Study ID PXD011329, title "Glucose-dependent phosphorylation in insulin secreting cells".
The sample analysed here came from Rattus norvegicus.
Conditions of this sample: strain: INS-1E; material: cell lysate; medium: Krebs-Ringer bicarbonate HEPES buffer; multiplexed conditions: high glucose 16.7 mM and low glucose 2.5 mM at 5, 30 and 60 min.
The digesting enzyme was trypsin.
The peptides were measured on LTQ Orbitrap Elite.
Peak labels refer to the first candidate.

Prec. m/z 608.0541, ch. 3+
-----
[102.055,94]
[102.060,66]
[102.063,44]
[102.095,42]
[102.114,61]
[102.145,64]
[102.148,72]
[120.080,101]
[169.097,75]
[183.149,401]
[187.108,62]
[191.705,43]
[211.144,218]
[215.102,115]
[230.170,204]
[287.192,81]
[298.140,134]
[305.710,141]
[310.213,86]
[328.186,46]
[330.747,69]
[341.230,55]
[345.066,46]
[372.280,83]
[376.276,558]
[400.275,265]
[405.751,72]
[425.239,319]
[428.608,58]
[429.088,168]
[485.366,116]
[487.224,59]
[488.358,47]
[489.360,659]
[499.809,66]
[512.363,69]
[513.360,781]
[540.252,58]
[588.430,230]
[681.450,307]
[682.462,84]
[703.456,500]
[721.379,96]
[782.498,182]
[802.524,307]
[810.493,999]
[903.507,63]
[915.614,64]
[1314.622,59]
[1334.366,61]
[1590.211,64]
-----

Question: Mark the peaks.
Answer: {"Imm-E": 102.055, "PA internal": 169.097, "LP-CO internal": 183.149, "VD-CO internal": 187.108, "LP internal": 211.144, "VD internal": 215.102, "cleaved tag": 230.170, "b1+": 287.192, "PAE internal": 298.140, "PIV internal": 310.213, "IVD internal": 328.186, "a2+": 372.280, "y1+": 376.276, "b2+": 400.275, "PIVD internal": 425.239, "a3+": 485.366, "y2+": 489.360, "b3+": 513.360, "y3+": 588.430, "b5+": 681.450, "y4+": 703.456, "a6+": 782.498, "y5+": 802.524, "b6+": 810.493, "y6+": 915.614}

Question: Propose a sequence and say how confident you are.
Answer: [TMT6plex]-GLLPAEPIVDVLK[TMT6plex]
How sure: 0.99
Other contenders: none close

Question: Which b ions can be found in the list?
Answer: b1, b2, b3, b5 and b6.